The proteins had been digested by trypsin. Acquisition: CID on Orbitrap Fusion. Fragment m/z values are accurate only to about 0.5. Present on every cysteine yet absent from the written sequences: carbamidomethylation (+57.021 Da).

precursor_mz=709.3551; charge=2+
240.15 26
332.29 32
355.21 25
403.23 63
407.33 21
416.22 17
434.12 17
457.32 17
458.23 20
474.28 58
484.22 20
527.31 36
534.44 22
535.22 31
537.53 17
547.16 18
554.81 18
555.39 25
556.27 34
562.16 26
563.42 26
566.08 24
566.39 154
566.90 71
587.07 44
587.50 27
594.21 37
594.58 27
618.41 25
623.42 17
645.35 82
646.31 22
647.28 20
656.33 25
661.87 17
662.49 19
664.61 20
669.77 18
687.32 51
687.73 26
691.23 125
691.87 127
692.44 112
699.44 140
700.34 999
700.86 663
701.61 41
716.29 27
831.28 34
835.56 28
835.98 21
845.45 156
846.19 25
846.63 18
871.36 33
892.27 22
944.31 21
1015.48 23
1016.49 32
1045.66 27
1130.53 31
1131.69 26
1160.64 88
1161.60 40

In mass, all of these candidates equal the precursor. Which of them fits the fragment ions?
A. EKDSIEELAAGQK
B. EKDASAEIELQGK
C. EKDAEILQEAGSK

Option: A; peptide: EKDSIEELAAGQK.

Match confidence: secure, 99%
Ion assignments:
b2-H2O 240.15
y3 332.29
b3-H2O 355.21
y4 403.23
y5 474.28
b5-H2O 555.39
b5-NH3 556.27
y6 587.50
y7-NH3 699.44
parent-H2O++ 700.34
b7 831.28
y8 845.45
b9 1015.48
y10 1045.66
y11 1160.64
y11 iso1 1161.60